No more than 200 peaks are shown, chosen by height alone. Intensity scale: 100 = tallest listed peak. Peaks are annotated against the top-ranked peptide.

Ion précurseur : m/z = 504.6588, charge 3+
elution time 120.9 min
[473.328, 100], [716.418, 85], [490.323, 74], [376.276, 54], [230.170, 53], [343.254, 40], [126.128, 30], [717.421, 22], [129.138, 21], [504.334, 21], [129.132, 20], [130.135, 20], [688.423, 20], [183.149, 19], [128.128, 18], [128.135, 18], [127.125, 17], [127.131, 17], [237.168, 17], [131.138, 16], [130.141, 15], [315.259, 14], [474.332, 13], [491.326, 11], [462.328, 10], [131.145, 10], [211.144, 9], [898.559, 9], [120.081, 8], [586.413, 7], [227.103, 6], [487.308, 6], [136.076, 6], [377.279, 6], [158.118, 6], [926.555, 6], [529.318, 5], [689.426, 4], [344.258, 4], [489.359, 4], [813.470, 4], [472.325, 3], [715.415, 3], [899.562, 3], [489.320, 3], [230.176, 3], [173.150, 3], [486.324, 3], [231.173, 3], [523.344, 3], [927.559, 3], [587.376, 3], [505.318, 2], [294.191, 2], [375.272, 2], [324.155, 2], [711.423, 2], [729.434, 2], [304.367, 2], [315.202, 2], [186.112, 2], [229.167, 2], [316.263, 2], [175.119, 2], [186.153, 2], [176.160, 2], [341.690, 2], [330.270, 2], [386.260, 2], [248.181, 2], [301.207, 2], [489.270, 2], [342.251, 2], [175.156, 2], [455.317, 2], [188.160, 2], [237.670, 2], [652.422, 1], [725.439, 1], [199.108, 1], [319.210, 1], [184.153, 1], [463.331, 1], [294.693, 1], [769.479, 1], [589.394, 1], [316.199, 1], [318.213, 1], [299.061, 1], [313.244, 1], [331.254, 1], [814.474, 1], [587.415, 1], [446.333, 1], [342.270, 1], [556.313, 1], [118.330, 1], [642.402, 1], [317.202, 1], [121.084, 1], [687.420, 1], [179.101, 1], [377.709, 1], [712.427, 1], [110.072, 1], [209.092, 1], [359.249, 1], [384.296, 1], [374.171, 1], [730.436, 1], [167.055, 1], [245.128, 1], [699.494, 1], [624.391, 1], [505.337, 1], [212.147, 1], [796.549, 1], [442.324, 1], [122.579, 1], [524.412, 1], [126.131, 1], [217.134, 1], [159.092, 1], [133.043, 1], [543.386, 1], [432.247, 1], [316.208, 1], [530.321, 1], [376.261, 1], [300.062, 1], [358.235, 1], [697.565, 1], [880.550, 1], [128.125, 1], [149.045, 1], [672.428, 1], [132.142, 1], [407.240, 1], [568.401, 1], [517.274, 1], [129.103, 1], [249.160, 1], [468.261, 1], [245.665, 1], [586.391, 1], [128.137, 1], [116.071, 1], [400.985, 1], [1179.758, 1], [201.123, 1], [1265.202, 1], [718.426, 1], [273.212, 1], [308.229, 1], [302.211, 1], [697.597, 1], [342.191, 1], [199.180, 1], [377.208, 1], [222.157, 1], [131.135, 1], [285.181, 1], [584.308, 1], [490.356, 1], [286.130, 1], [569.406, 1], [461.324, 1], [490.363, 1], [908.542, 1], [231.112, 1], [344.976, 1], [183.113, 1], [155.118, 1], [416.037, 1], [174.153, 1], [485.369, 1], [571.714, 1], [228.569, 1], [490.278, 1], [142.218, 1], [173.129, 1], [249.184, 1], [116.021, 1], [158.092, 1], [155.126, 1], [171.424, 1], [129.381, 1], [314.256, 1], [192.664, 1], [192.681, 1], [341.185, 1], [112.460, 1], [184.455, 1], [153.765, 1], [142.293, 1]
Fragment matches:
imm. F: 120.081
imm. F iso1: 121.084
reporter ion: 126.128
reporter ion: 126.131
reporter ion: 127.125
reporter ion: 127.131
reporter ion: 128.125
reporter ion: 128.128
reporter ion: 128.135
reporter ion: 128.137
reporter ion: 129.132
reporter ion: 129.138
reporter ion: 130.135
reporter ion: 130.141
reporter ion: 131.135
reporter ion: 131.138
reporter ion: 131.145
reporter ion iso1: 132.142
internal PL-CO: 183.149
internal PL-CO iso1: 184.153
internal PE-CO: 199.108
internal PE-H2O: 209.092
internal PL: 211.144
internal PL iso1: 212.147
internal FP-CO: 217.134
internal PE: 227.103
intact tag: 230.170
intact tag iso1: 231.173
y2++: 237.168
y2++ iso1: 237.670
internal FP: 245.128
a1+: 315.259
a1+ iso1: 316.263
internal PEP: 324.155
b1+: 343.254
b1+ iso1: 344.258
y1-NH3+: 359.249
internal FPE: 374.171
y1+: 376.276
y1+ iso1: 377.279
y2-H2O+: 455.317
a2+: 462.328
a2+ iso1: 463.331
y2+: 473.328
y2+ iso1: 474.332
b2+: 490.323
b2+ iso1: 491.326
y3-H2O+: 568.401
y3+: 586.413
b3+: 587.376
y3+ iso1: 587.415
a4+: 688.423
a4+ iso1: 689.426
y4+: 699.494
b4+: 716.418
b4+ iso1: 717.421
b4+ iso2: 718.426
y5+: 796.549
b5+: 813.470
b5+ iso1: 814.474
a6+: 898.559
a6+ iso1: 899.562
b6-H2O+: 908.542
b6+: 926.555
b6+ iso1: 927.559
Plausible peptides:
1. [+229.1629]-LFPEPLLPK[+229.1629] (0.99)
Modifications: a TMT 6/10/11-plex tag on the N-terminus and a TMT 6/10/11-plex tag on K9; Cleavages seen: 8 of 8; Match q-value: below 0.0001; From protein: [F-actin]-monooxygenase MICAL3 (MICAL3, Q7RTP6); Protein positions: 1197-1205; Precursor neutral mass: 1510.955 Da

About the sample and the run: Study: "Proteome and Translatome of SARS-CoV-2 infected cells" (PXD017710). Sample origin: Homo sapiens. Conditions of this sample: run type: fraction series; material: cells; fraction: 7. Proteolysis: trypsin. The mass spectrometer used was Q Exactive HF, with HCD as the fragmentation method.